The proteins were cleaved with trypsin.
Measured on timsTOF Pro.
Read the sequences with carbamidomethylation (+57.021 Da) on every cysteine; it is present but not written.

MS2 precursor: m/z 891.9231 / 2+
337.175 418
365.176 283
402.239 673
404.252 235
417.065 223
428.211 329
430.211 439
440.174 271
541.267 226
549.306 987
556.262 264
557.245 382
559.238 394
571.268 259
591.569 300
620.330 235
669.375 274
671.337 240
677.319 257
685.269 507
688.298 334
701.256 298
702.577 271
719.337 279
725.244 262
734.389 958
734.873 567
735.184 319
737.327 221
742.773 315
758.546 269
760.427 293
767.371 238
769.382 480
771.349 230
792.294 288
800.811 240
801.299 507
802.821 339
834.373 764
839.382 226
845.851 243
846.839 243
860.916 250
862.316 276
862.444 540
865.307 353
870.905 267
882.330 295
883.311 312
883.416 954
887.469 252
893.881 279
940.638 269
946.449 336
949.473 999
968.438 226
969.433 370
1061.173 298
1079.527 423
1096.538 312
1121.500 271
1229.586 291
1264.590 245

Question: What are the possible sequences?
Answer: MNALEQFSQNAFQVR (confidence 0.99)

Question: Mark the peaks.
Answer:
y3	402.239
int(NALE)	428.211
b4	430.211
y4	549.306
b5	559.238
y11^2	677.319
y6	734.389
y13^2	769.382
b7	834.373
y7	862.444
p-17^2	883.416
y8	949.473
y9-17	1079.527
y9	1096.538

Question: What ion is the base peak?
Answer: The peak at m/z 949.473 comes from y8, that is, the last 8 residues (SQNAFQVR), charge 1+.

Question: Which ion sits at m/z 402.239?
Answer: Assignment for m/z 402.239: y3, i.e. the last 3 residues (QVR), charge 1+.